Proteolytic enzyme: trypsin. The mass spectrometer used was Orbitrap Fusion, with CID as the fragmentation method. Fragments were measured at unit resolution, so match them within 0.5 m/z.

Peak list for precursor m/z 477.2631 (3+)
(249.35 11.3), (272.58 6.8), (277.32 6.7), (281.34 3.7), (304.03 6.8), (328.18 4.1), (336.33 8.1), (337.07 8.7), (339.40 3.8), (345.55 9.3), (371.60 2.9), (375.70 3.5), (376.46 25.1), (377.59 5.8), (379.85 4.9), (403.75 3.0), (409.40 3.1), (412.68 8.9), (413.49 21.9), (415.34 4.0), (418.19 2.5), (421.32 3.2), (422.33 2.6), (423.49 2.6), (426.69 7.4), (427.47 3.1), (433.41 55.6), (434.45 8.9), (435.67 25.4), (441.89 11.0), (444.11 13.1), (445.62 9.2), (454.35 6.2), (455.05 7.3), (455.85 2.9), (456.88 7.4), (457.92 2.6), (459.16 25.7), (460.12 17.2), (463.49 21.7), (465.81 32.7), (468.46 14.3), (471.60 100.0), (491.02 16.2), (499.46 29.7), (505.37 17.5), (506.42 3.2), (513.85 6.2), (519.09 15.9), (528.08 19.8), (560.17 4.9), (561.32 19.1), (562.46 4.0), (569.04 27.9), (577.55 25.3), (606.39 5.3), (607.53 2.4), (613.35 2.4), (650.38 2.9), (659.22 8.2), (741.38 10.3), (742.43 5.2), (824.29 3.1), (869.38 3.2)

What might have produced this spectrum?
#1 LYQHAQQQGK[TMT6plex] 0.98

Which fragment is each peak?
249.35: a2
277.32: b2
345.55: y4^2+
376.46: y1
377.59: y1 isotope
409.40: y5^2+
415.34: y2-H2O
433.41: y2
434.45: y2 isotope
471.60: p-H2O^3+
499.46: b8^2+
528.08: b9^2+
561.32: y3
562.46: y3 isotope
577.55: y8^2+
613.35: b5
659.22: y9^2+
741.38: b6
742.43: b6 isotope
869.38: b7

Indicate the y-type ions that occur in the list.
y1, y2, y3, y4, y5, y8 and y9.